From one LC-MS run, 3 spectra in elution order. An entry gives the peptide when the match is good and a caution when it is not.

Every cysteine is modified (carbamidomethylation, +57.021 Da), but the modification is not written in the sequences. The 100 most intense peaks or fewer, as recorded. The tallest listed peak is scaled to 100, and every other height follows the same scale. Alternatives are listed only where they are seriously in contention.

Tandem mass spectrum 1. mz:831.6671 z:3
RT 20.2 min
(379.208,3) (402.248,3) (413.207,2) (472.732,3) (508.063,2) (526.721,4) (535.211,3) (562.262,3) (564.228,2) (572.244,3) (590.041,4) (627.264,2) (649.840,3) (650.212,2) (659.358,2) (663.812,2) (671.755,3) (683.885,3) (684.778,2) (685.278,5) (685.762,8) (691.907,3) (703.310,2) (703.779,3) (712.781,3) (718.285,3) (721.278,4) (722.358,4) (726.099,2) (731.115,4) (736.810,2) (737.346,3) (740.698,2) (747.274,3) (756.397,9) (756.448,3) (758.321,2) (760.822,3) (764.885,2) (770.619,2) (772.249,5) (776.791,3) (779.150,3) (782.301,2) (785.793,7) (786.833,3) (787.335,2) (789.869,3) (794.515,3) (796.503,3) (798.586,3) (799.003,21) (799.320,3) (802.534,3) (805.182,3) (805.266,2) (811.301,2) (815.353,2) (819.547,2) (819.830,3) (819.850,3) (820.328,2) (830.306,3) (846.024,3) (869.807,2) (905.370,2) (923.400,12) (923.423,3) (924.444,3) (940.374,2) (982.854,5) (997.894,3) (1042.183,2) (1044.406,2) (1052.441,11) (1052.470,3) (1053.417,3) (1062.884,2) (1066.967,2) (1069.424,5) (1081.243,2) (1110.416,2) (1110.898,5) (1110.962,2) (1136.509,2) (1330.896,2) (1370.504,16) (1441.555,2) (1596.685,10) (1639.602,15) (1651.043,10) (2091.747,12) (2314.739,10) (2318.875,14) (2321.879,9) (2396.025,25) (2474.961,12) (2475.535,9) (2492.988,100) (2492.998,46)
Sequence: T(ph)LRESDSAEGDEAES(ph)PEQQVR
Confidence: possible
Not ruled out: TLRES(ph)DSAEGDEAES(ph)PEQQVR - unlikely; TLRESDS(ph)AEGDEAES(ph)PEQQVR - unlikely
These differ only in where the modification sits.
Source protein: DENN domain-containing protein 1A (DENND1A, Q8TEH3)
Organism: Homo sapiens
Labelled peaks (top candidate):
y3+	402.248
y5+	659.358
y6+	756.397
y7+	923.400
y8+	1052.441
y8++	526.721
y12++	712.781
b6+	782.301
b8+	940.374
b9+	1069.424
b9++	535.211
b12+	1370.504
b12++	685.762
b13+	1441.555
b13++	721.278
b14++	785.793
b18+	2091.747
b19++	1110.416
b20+	2318.875
y7-H2O+	905.370
y7-H3PO4++	413.207
y12-H3PO4++	663.812
y12-H2O++	703.779
b11-H3PO4++	572.244
b14-H3PO4++	736.810
b14-H2O++	776.791
b15-H3PO4+	1639.602
b20-H3PO4++	1110.962
p-H3PO4+++	799.003
p+	2492.988

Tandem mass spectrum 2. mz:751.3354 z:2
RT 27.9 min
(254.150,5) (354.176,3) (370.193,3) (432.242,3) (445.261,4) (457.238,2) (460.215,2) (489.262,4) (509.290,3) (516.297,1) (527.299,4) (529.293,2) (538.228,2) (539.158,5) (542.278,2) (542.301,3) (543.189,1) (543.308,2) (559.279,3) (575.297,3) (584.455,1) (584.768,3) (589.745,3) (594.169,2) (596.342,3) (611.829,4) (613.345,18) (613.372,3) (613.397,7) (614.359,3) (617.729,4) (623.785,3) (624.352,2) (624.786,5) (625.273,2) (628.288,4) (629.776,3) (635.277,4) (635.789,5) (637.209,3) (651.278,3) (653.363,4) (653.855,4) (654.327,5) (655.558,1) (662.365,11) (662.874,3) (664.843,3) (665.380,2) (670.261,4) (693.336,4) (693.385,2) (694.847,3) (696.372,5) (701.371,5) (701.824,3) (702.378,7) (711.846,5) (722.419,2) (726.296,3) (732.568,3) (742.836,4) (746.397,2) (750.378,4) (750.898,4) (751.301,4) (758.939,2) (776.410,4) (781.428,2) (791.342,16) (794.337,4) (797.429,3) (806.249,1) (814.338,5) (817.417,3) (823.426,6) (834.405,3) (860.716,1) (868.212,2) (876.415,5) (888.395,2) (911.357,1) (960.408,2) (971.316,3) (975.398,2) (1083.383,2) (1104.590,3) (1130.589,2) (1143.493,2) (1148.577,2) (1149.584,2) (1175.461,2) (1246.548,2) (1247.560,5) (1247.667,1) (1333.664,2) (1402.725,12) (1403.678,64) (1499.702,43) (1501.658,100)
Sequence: SLSRT(ph)PS(ph)PPPFR
Confidence: possible
Not ruled out: SLS(ph)RTPS(ph)PPPFR - unlikely; S(ph)LSRTPS(ph)PPPFR - unlikely
These differ only in where the modification sits.
Source protein: Arginine/serine-rich coiled-coil protein 2 (RSRC2, Q7L4I2)
Organism: Homo sapiens
Labelled peaks (top candidate):
y4+	516.297
y5+	613.345
y10++	651.278
b5+	625.273
b5-H3PO4+	527.299
b6-H3PO4+	624.352
b7-H3PO4+	791.342
b8-H3PO4+	888.395
p-NH3++	742.836
p+	1501.658

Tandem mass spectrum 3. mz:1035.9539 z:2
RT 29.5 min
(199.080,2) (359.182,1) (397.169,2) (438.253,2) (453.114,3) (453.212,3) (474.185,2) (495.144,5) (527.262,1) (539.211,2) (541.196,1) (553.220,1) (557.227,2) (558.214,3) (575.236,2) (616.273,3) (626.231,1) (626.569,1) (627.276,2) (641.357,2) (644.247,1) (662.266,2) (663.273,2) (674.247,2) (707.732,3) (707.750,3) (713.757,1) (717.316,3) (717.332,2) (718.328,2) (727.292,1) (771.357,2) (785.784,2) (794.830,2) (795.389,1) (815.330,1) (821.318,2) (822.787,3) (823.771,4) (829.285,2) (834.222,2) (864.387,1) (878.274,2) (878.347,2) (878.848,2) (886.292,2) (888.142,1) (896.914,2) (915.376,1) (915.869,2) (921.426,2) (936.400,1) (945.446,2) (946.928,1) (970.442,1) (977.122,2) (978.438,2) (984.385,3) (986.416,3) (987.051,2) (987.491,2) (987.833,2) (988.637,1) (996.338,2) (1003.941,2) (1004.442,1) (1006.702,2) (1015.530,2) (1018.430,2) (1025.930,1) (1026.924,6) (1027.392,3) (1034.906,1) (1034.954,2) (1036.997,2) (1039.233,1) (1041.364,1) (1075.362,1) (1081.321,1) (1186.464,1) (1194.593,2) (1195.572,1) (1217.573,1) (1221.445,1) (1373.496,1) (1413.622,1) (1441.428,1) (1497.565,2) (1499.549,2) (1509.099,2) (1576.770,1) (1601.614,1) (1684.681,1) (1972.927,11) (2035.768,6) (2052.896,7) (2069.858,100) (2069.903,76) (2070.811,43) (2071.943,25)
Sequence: T(ph)PTDPGLDSALEPSGDPHGK
Confidence: probable
Modifications: phosphorylation on T1
Molecular formula: C84H132N23O36P
Calculated mass: 2069.8943 Da
Source protein: Calmodulin-regulated spectrin-associated protein 1 (CAMSAP1, Q5T5Y3)
Organism: Homo sapiens
Labelled peaks:
y4+	438.253
y12+	1194.593
y16+	1576.770
y18++	896.914
y19++	945.446
b4+	495.144
b4-H3PO4+	397.169

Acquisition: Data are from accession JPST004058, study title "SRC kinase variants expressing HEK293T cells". The specimen is from Homo sapiens. HEK293T cells expressing GFP-fused SRC kinase domain variants were compared with GFP-only control cells. Phosphopeptides were enriched and analysed by phosphoproteomics to study the effects of the variants. Sample conditions: strain: HEK293T; material: cell lysate; extract: TiO2 phosphopeptide enrichment. The digesting enzyme was trypsin.